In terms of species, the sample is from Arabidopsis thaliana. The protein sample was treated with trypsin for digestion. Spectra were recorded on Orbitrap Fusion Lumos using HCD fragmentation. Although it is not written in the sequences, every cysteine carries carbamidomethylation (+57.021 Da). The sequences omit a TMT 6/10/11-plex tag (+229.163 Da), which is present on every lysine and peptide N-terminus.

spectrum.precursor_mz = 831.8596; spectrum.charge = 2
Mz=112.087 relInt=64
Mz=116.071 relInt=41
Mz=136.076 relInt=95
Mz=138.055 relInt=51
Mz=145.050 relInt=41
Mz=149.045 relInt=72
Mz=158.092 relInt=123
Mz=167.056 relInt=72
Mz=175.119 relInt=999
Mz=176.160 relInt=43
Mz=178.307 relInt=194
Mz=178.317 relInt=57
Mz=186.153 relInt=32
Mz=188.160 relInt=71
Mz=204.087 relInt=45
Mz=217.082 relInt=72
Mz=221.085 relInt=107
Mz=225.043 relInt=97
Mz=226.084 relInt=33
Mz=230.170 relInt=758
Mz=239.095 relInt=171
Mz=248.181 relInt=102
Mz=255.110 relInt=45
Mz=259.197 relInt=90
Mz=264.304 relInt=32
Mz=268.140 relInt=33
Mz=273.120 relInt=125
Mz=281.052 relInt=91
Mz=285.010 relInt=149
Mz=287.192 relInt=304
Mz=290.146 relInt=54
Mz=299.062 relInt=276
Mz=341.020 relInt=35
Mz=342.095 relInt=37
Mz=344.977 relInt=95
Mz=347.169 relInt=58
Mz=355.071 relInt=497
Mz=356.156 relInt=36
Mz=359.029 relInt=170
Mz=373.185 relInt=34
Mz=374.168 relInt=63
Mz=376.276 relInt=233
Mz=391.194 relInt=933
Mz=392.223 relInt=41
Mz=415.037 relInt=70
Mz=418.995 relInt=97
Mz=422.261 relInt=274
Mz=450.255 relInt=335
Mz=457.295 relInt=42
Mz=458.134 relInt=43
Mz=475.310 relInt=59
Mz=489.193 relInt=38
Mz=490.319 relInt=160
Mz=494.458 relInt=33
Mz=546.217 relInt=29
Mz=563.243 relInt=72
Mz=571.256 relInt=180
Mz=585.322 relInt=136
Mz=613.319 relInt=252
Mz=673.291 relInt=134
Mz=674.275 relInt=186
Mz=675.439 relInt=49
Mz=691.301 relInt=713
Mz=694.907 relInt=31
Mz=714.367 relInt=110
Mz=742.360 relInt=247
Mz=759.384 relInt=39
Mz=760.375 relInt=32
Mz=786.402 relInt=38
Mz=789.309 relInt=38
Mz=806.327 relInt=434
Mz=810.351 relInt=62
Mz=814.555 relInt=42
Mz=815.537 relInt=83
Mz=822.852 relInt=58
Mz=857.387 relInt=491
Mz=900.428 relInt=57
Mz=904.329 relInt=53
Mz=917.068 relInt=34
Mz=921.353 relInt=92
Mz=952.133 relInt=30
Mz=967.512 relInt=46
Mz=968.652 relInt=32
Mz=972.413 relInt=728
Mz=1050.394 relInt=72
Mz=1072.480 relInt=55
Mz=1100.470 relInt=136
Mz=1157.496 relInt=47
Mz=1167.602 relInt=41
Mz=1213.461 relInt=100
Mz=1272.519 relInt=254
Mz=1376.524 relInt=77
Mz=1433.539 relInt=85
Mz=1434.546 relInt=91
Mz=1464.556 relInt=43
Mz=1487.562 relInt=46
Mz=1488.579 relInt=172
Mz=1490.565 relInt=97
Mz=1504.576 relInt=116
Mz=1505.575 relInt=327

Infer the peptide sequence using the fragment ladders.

The precursor, m/z 831.8596 with charge state 2+, has neutral mass 1661.705 Da.

Reading the y ions from the C-terminus, with water plus a proton (19.018) as the start:
y1 175.119: +156.101 = R
y2 290.146: +115.027 = D
y3 391.194: +101.048 = T
y5 563.243: +172.049 = maybe D + G; order not shown
y6 691.301: +128.058 = Q
y7 806.327: +115.026 = D
y8 921.353: +115.026 = D
y9 1050.394: +129.041 = E
y10 1213.461: +163.067 = Y
y11 1376.524: +163.063 = Y
Beyond the last y ion, up to the whole peptide (MH+): 286.19 = G with the terminal +229.16

b series, read from the N-terminus, starting from a proton (1.007):
b1 287.192: +286.185 = G with the terminal +229.16
b2 450.255: +163.063 = Y
b3 613.319: +163.064 = Y
b4 742.360: +129.041 = E
b5 857.387: +115.027 = D
b6 972.413: +115.026 = D
b7 1100.470: +128.057 = Q
b8 1157.496: +57.026 = G
b9 1272.519: +115.023 = D
From the last b ion to the whole peptide (MH+, less water): 372.18 = a stretch that the mass alone does not identify

Match = GYYEDDQGDTDR, mass (calc.) = 1661.701 Da.

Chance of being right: 99%
Assignments: 112.087 imm. R-NH3; 136.076 imm. Y; 158.092 y1-NH3; 175.119 y1; 217.082 int DT; 230.170 whole tag; 259.197 a1; 273.120 y2-NH3; 287.192 b1; 290.146 y2; 373.185 y3-H2O; 374.168 y3-NH3; 391.194 y3; 422.261 a2; 450.255 b2; 489.193 y4-NH3; 546.217 y5-NH3; 563.243 y5; 585.322 a3; 613.319 b3; 673.291 y6-H2O; 674.275 y6-NH3; 691.301 y6; 714.367 a4; 742.360 b4; 789.309 y7-NH3; 806.327 y7; 822.852 precursor-H2O^2; 857.387 b5; 904.329 y8-NH3; 921.353 y8; 972.413 b6; 1050.394 y9; 1072.480 a7; 1100.470 b7; 1157.496 b8; 1213.461 y10; 1272.519 b9; 1376.524 y11